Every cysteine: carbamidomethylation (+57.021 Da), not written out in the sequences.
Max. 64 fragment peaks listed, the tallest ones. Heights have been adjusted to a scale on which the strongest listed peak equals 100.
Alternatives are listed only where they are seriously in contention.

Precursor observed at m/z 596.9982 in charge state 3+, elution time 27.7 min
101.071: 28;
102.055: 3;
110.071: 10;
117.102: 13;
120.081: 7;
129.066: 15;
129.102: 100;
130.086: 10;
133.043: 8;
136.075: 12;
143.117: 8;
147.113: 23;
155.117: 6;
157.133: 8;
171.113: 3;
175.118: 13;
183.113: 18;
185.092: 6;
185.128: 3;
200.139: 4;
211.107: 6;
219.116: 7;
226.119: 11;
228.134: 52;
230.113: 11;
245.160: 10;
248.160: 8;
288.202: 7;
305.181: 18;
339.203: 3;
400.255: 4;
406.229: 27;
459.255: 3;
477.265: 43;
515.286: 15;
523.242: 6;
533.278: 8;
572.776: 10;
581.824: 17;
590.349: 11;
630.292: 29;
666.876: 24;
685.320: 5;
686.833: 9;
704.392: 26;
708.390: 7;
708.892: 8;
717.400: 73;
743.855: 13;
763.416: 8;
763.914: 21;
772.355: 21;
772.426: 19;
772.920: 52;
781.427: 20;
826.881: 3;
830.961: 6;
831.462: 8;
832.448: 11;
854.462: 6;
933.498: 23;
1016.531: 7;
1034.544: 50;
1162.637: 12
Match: GAVQTGLKTTQNIATGTK
Confidence in the match: 99%
Modifications: none
Error: -0.8 ppm
Cleavages seen: 15 of 17
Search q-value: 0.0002
Protein: Perilipin-4 (PLIN4, Q96Q06)
Precursor neutral mass: 1787.973 Da
Residues the ladder does not order: G1-A2, G6-L7
Labelled peaks:
129.102 → y1-H2O
717.400 → y14 2+
772.920 → y15-NH3 2+
228.134 → b3
1034.544 → y10
477.265 → y5
101.071 → a2
406.229 → y4
704.392 → y7
666.876 → y13 2+
933.498 → y9
147.113 → y1
781.427 → y15 2+
772.426 → y15-H2O 2+
305.181 → y3
581.824 → y11 2+
129.066 → b2
1162.637 → y11
590.349 → y6
832.448 → y8
230.113 → internal QT
130.086 → y1-NH3
248.160 → y2
157.133 → internal IA-CO
831.462 → y16 2+ M+1
708.892 → y14-NH3 2+
143.117 → internal AV-CO
1016.531 → y10-H2O
708.390 → y14-H2O 2+
830.961 → y16 2+
200.139 → a3
400.255 → internal TGLK
171.113 → internal AV
459.255 → y5-H2O
185.128 → internal IA

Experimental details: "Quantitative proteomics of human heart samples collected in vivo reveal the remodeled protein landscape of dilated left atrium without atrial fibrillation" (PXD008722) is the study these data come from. Source species: Homo sapiens. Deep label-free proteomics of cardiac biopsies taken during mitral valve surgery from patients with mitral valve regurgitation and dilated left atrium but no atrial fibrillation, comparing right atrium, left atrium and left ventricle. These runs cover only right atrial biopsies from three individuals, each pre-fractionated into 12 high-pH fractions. Conditions of this sample: material: right atrium biopsy; clinical group: mitral valve regurgitation; fraction: 9. Cleaved with trypsin. Run on Q Exactive, fragmented with HCD.